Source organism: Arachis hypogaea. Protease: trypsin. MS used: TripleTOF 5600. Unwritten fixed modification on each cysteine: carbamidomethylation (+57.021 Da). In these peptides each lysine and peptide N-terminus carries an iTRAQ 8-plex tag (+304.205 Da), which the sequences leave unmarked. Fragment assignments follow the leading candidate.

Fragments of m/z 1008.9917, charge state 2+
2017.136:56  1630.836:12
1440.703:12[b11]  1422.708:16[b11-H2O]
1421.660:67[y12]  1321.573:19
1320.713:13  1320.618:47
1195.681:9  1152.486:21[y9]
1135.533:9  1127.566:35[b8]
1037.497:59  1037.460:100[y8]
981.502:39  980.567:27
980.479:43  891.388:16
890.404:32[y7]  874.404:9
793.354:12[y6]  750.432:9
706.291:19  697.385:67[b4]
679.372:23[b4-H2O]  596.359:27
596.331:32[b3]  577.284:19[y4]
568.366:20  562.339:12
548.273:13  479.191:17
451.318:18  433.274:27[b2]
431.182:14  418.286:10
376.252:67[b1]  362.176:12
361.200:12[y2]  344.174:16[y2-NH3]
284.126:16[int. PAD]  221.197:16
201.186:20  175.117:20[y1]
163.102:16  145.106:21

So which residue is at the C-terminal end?
Arginine, written R.

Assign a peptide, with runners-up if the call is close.
AGYTPADFPSESEWR (prob. 99%)

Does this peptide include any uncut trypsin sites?
No, none.